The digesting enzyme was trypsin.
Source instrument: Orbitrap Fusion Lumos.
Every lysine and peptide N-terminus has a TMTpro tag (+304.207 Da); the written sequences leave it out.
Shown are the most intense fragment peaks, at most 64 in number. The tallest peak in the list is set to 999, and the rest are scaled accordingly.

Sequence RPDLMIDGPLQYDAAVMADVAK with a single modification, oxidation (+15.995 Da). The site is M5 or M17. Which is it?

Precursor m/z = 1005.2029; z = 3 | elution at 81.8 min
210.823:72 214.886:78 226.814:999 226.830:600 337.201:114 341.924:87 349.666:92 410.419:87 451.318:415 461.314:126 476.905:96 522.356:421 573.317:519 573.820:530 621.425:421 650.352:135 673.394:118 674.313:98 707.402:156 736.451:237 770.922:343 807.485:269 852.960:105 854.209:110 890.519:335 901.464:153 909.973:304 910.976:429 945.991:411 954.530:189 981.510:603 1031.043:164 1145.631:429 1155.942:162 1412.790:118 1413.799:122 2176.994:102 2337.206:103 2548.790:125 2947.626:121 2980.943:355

b7²⁺ at 573.317, b11²⁺ at 770.922 and b7 at 1145.631 will fit M17 but will not fit M5. The modified site is M17, giving RPDLMIDGPLQYDAAVM(ox)ADVAK.

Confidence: 99%
Peak identities:
mz,ion
337.201,b3²⁺
451.318,y1
461.314,b1
522.356,y2
573.317,b7²⁺
573.820,b7²⁺ 13C
621.425,y3
650.352,b9²⁺
673.394,b3
736.451,y4
770.922,b11²⁺
807.485,y5
890.519,y6-CH4SO
901.464,b13-NH3²⁺
909.973,b13²⁺
954.530,y6
1145.631,b7
1412.790,b10
1413.799,b10 13C